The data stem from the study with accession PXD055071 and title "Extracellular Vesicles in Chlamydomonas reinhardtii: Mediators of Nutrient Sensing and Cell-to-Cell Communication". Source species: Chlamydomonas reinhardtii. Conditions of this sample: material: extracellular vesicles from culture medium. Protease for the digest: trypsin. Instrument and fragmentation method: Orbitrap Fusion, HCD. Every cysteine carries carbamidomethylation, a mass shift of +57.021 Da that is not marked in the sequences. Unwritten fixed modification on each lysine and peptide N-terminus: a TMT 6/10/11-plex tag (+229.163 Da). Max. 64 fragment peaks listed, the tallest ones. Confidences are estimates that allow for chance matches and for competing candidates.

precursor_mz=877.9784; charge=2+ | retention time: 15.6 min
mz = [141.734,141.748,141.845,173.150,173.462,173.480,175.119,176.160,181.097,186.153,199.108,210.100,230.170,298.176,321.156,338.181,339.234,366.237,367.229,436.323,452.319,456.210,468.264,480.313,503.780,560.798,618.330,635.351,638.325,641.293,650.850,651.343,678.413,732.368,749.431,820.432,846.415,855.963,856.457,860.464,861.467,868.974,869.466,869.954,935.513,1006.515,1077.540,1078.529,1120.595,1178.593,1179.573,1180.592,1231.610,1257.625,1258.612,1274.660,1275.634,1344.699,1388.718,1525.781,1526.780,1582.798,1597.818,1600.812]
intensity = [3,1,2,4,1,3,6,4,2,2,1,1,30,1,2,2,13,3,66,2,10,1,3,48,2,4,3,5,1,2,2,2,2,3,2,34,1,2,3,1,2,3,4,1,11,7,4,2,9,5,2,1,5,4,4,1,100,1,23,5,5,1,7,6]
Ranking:
#1 HLPTAADANPTVYR (0.99)
PTMs: only the fixed ones
Molecular formula: C75[13C]4H124N21[15N]O23
Calculated monoisotopic mass: 1753.9314 Da
Precursor mass error: +6.2 ppm
Bonds covered: 8 of 13
Measured neutral mass: 1753.942 Da
Assigned peaks:
ion	m/z
y1	175.12
y2	338.18
y5	635.35
y7	820.43
y10	1077.54
y12	1275.63
y12^2	638.33
y13	1388.72
b1	367.23
b2	480.31
b4	678.41
b7	935.51
b7^2	468.26
b8^2	503.78
b9	1120.60
b9^2	560.80
y2-17	321.16
y5-17	618.33
y6-17	732.37
y12-18	1257.63
y12-17	1258.61
b11-18^2	650.85
b11-17^2	651.34
a1	339.23
a2	452.32
precursor-18^2	868.97
precursor-17^2	869.47
PT-18 internal	181.10
PT internal	199.11
PTV internal	298.18
PTAAD internal	456.21
whole tag	230.17